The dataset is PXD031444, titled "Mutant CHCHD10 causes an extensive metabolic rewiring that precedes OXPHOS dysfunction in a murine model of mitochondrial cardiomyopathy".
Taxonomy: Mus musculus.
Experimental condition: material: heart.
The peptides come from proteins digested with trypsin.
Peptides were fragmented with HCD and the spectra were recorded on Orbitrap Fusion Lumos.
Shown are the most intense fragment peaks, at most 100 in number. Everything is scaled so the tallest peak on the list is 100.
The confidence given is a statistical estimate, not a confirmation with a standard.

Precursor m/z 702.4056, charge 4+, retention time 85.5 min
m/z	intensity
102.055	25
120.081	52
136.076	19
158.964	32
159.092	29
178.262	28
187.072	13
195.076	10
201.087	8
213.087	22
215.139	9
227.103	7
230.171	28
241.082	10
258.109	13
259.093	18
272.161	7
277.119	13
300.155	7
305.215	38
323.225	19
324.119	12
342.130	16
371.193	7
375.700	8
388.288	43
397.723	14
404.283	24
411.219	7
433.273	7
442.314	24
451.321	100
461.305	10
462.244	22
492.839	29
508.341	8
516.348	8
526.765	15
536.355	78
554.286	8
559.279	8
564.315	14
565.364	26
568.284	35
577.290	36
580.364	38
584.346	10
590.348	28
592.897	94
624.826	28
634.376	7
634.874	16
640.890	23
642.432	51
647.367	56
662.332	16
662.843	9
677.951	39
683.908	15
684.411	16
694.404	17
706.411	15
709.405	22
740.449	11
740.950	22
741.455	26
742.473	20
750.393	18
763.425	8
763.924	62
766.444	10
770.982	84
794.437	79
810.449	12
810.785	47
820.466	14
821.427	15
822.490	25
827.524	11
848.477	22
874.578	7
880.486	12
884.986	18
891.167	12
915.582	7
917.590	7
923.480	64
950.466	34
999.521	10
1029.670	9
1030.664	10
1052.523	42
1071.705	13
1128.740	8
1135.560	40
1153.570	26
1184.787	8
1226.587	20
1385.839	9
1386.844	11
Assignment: (tmtpro)-VGEGFEETLGEAVISTK(tmtpro)K(tmtpro)
Assignment confidence: low
Runners-up: (tmtpro)-VGEGFEETLGEAVLSTK(tmtpro)K(tmtpro), low
Mass alone cannot separate the I and L versions.
Measured neutral mass: 2805.593 Da
Fragment ions, taking the likeliest candidate: [(451.32, "y(1)+"), (442.31, "y(2)++"), (492.84, "y(3)++"), (1071.71, "y(4)+"), (536.36, "y(4)++"), (1184.79, "y(5)+"), (592.90, "y(5)++"), (642.43, "y(6)++"), (677.95, "y(7)++"), (742.47, "y(8)++"), (770.98, "y(9)++"), (827.52, "y(10)++"), (404.28, "b(1)+"), (461.31, "b(2)+"), (590.35, "b(3)+"), (647.37, "b(4)+"), (794.44, "b(5)+"), (923.48, "b(6)+"), (1052.52, "b(7)+"), (1153.57, "b(8)+"), (1135.56, "b(8)-H2O+"), (766.44, "a(5)+"), (187.07, "GE internal"), (201.09, "EA internal"), (215.14, "TL internal"), (241.08, "EE-H2O internal"), (258.11, "GEA internal"), (259.09, "EE internal"), (272.16, "TLG internal"), (277.12, "FE internal"), (300.16, "LGE internal"), (371.19, "LGEA internal"), (102.06, "imm E"), (120.08, "imm F"), (305.22, "intact tag")]